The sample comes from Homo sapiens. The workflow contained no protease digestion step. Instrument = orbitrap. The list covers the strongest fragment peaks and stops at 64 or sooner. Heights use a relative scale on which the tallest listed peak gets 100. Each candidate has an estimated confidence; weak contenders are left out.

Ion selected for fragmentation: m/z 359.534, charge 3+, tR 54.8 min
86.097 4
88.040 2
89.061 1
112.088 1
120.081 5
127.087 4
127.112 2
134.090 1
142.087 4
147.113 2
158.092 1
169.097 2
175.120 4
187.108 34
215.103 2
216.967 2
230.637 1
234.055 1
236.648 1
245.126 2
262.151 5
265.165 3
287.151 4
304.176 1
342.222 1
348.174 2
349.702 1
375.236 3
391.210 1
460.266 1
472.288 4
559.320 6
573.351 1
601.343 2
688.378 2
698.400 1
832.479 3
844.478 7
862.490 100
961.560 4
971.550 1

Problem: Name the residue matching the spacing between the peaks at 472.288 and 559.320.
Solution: The residue matching the gap of 87.032 is serine (S), residue mass 87.032.

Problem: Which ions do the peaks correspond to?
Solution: imm L/I = 86.097; a1 = 88.040; imm R-NH3 = 112.088; imm F = 120.081; y1-NH3 = 158.092; y1 = 175.120; a2 = 187.108; b2 = 215.103; y4 2+ = 236.648; y2-NH3 = 245.126; y2 = 262.151; int(FR) = 304.176; y6-NH3 2+ = 349.702; y3 = 375.236; int(FRS) = 391.210; y4 = 472.288; y5 = 559.320; y6-NH3 = 698.400; y7-H2O = 844.478; y7 = 862.490; y8 = 961.560

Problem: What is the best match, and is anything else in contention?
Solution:
  DVFRSPLSR, high, 99%

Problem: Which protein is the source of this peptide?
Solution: Sterol regulatory element-binding protein cleavage-activating protein (SCAP, Q12770), residues 113 to 121.

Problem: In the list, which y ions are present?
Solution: y1, y2, y3, y4, y5, y7 and y8.

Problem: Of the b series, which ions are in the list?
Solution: b2.

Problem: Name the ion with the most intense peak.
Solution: At m/z 862.490: y7, corresponding to the last 7 residues (FRSPLSR), charge 1+.